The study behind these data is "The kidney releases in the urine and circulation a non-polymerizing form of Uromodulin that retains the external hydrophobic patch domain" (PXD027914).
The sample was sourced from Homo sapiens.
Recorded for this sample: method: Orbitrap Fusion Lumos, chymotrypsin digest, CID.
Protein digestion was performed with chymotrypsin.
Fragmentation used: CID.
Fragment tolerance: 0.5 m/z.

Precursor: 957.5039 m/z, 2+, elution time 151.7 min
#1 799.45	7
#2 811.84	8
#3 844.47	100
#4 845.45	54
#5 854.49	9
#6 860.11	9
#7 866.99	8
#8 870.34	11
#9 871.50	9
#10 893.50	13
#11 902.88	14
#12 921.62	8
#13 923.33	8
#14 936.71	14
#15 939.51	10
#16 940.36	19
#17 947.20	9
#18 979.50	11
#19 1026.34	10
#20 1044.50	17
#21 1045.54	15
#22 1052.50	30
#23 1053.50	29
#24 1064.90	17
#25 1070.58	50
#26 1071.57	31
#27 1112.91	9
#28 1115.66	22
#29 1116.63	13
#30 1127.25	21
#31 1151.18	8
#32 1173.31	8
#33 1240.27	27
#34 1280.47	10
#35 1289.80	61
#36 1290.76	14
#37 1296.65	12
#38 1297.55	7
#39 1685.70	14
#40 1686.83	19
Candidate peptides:
- DLSQNQIASLPSGVFQPL (prob. 60%)
Annotated peaks: y8 844.47; y8 13C 845.45; b10 1070.58; b10 13C 1071.57; b10-18 1052.50; y11 1115.66; b9-17 or y9-17 940.36; y10 1044.50; b16 or y16 1685.70; y11 13C 1116.63; b8 870.34; y9-18 or b9-18 939.51; b7 799.45